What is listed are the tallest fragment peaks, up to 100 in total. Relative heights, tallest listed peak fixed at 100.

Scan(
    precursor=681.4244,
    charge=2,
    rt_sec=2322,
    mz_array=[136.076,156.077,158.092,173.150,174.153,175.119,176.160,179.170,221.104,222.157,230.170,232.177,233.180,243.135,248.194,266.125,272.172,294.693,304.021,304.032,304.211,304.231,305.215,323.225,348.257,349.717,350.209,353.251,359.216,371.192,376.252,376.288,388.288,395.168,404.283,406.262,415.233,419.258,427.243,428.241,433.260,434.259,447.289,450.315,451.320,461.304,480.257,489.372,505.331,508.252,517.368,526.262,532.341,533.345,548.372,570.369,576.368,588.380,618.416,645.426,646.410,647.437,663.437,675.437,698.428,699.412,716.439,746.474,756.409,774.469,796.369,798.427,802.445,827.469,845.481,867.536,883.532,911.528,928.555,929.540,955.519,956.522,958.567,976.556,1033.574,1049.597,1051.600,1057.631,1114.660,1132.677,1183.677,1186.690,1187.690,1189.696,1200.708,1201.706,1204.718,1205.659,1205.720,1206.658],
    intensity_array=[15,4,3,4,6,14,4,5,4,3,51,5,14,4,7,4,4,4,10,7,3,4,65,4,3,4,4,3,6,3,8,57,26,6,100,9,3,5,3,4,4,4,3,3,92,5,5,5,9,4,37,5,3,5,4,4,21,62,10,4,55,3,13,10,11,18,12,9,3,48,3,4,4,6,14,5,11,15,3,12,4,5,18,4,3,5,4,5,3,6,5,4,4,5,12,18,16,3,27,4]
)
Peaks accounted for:
y1 +K(+304.21): 451.320
y2 +H: 588.380
b2 +(+304.21)-GG: 419.258
b3 +L: 532.341
b4 +L: 645.426
b5 +E: 774.469
b6 +H: 911.528
y2-18: 570.369
y3-18: 699.412
a5: 746.474
a6: 883.532
whole tag: 305.215
Best candidate: (+304.21)-GGLLEHK(+304.21), probability 85%; else other, probability 15%
PTMs: a TMTpro tag on the N-terminus and a TMTpro tag on K7
Theoretical neutral mass: 1360.8324 Da
Explained intensity: 28%
Bond coverage: 5 of 6
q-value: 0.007
From protein: alpha-1,2-Mannosidase (Man1a1, A0A0G2JW29)
Protein positions: 558-564

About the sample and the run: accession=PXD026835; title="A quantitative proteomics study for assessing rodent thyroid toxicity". Sample from Rattus norvegicus. Tissue lysed in RIPA buffer with inhibitors; SP3 digestion with trypsin; TMTpro 16-plex labelling; two fractions; nano-LC (UltiMate 3000, NanoMate ESI) on Q Exactive HF, top-15 data-dependent acquisition. Protein digestion was performed with trypsin. For these measurements the instrument was Q Exactive HF and fragmentation was done by HCD.